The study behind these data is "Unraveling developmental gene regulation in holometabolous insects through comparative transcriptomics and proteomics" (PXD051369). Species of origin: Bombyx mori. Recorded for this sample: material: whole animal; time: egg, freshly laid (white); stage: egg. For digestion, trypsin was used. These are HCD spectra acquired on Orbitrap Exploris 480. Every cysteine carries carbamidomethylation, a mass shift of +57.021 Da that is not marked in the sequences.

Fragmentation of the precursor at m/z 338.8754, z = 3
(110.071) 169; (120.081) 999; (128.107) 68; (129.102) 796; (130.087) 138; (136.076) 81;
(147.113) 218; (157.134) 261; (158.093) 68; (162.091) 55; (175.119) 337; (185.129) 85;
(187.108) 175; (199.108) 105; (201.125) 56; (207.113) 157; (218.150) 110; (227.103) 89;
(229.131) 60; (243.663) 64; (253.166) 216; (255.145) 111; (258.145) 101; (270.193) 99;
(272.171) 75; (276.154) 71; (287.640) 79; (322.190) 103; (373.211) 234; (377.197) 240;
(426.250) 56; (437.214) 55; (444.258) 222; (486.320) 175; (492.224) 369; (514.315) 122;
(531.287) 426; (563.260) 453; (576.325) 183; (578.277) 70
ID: LRPFKPEK
Conf.: 98%
Mods: none
Molecular formula: C48H79N13O11
Monoisotopic mass: 1013.6022 Da
Precursor mass error: +2.1 ppm
Intensity explained: 49%
Cleavages seen: 5 of 7
Observed mass: 1013.604 Da
Residues the ladder does not order: L1-R2, P3-F4
Peak assignments:
y1 +K 147.113
y2 +E 276.154
y3 +P 373.211
y3 2+ 187.108
b2 +LR 270.193
b4 +PF 514.315
y1-H2O 129.102
y1-NH3 130.087
y2-H2O 258.145
b2-NH3 253.166
b3-H2O 2+ 175.119
a4 486.320
Imm-F 120.081